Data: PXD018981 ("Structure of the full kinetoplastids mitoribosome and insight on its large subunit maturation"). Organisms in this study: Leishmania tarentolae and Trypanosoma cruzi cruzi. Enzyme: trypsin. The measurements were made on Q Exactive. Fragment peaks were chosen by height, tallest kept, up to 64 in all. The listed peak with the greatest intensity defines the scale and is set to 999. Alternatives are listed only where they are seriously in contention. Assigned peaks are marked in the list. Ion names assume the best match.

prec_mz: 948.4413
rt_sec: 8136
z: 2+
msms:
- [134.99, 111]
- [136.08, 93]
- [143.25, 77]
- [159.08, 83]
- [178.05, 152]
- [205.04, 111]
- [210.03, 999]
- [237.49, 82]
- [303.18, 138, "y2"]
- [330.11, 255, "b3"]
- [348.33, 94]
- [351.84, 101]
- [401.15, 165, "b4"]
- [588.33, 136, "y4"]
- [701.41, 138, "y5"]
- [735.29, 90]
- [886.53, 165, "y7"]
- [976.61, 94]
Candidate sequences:
#1 (pyro)-QSMASFDEMGKLWVQR [90%]
Modifications: cyclisation to pyroglutamate on the N-terminus; Calculated mass: 1894.8706 Da; Precursor error: -1.3 ppm; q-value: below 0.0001; Protein match: Uncharacterized protein (LtaPh_2822600, A0A640KM97); Position in protein: 306-321; Taxon: Leishmania tarentolae; Order taken from the database: Q1-M3, S5-M9, G10-K11, W13-V14, Q15-R16